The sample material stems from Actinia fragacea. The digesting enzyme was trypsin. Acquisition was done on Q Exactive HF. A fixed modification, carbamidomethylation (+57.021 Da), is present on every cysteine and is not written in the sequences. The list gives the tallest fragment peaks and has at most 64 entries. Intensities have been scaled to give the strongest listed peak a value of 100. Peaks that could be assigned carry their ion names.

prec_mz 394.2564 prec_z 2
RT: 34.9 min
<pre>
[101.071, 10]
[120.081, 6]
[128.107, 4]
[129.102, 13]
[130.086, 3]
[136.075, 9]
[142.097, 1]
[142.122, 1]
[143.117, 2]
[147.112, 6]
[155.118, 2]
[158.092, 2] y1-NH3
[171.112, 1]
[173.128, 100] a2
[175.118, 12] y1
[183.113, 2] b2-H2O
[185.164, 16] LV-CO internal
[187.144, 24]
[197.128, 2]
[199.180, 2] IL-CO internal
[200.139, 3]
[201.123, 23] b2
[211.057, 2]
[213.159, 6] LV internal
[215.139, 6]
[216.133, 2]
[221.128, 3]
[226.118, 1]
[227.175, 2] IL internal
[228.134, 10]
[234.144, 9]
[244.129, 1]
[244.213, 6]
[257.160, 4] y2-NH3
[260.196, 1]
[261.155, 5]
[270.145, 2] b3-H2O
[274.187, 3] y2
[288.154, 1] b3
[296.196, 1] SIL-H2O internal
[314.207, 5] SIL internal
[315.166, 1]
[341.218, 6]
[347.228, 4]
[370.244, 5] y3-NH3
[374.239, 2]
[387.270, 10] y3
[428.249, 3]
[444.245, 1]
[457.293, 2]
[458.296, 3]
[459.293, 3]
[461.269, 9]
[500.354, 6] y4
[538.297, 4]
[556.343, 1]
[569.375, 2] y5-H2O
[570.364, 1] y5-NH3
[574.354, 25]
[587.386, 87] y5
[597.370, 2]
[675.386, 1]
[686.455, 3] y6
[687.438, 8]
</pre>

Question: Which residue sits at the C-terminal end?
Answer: Residue: arginine (R).

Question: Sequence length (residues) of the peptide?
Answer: A total of 7 residues.

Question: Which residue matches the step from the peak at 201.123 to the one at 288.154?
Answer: A gap of 87.031 fits serine (S), residue mass 87.032.

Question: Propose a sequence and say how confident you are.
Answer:
1. TVSILVR	0.99

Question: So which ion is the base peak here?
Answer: That peak, m/z 173.128, is a2: the first 2 residues (TV), charge 1+, minus CO.

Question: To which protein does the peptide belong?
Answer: T-complex protein 1 subunit delta (LOC116287567, A0A6P8HBP9, Actinia tenebrosa), residues 383 to 389.

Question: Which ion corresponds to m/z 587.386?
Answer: The annotation at m/z 587.386 is y5, which stands for the last 5 residues (SILVR), charge 1+.